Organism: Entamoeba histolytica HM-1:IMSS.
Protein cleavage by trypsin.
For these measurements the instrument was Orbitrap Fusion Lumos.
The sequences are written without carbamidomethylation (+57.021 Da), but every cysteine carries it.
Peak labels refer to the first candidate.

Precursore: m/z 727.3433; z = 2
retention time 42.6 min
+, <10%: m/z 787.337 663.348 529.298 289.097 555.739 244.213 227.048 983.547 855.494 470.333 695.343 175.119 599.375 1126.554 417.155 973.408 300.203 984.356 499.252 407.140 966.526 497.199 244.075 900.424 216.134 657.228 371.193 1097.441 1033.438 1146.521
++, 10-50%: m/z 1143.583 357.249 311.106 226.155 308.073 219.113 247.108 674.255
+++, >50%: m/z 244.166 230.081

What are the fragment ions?
244.166 → y2
357.249 → y3
470.333 → y4
599.375 → y5
855.494 → y7
983.547 → y8
1143.583 → y9
311.106 → b2
984.356 → b7
1097.441 → b8
226.155 → y2-H2O
966.526 → y8-NH3
1126.554 → y9-NH3
247.108 → b2-CH4SO
407.140 → b3-CH4SO
1033.438 → b8-CH4SO
1146.521 → b9-CH4SO
695.343 → parent-CH4SO(2+)
289.097 → internal-CQ
308.073 → internal-M(+15.99)C
371.193 → internal-QEI
417.155 → internal-CQQ
499.252 → internal-QQEI

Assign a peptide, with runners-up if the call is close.
YM(+15.99)CQQQEILPK - very high

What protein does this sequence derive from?
Uncharacterized protein (EHI_161640, C4MBF5), residues 48 to 58.

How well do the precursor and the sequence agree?
theoretical_mz=727.3443; error=-1.4 ppm.

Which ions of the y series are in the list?
y2, y3, y4, y5, y7, y8 and y9.

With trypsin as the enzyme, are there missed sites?
None were missed.